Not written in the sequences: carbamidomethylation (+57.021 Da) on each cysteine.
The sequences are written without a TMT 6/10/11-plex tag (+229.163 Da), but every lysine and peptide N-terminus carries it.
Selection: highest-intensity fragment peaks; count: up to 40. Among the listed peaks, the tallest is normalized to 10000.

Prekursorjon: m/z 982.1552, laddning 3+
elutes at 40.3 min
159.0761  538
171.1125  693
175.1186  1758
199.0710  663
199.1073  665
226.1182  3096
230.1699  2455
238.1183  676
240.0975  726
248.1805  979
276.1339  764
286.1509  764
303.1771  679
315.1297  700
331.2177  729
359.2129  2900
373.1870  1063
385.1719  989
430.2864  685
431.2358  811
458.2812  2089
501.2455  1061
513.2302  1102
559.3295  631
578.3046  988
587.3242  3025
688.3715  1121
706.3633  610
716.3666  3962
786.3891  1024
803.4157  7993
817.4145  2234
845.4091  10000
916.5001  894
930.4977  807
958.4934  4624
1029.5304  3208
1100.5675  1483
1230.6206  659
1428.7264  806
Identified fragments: 175.1186 -> y1; 303.1771 -> y2; 431.2358 -> y3; 578.3046 -> y4; 706.3633 -> y5; 803.4157 -> y6; 916.5001 -> y7; 1230.6206 -> y10; 1428.7264 -> y12; 359.2129 -> b1; 458.2812 -> b2; 587.3242 -> b3; 716.3666 -> b4; 845.4091 -> b5; 958.4934 -> b6; 1029.5304 -> b7; 1100.5675 -> b8; 286.1509 -> y2-NH3; 786.3891 -> y6-NH3; 331.2177 -> a1; 430.2864 -> a2; 559.3295 -> a3; 688.3715 -> a4; 817.4145 -> a5; 930.4977 -> a6; 159.0761 -> AS internal; 171.1125 -> PT-CO internal; 199.1073 -> PT internal; 226.1182 -> PQ internal; 276.1339 -> QF internal; 315.1297 -> GEQ internal; 373.1870 -> PQF internal; 385.1719 -> PTGE internal; 501.2455 -> PQFQ internal; 513.2302 -> PTGEQ internal; 230.1699 -> whole tag
Sequences that fit:
* EVEEELAASGGQSPTGEQIPQFQQR (very high, 99%)
Monoisotopic mass: 2943.4413 Da
Matched intensity: 96%
Bond coverage: 17 of 24
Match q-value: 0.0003
Protein match: Microtubule-actin cross-linking factor 1 (Macf1, D3ZHV2)
Organism: Rattus norvegicus
Measured neutral mass: 2943.444 Da
Residues the ladder does not order: S9-S13, P14-T15, G16-Q18

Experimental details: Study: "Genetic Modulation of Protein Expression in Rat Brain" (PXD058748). Sample origin: Rattus norvegicus. The sample: material: whole brain. The digest was prepared with trypsin. MS instrument: Orbitrap Fusion | fragmentation: HCD.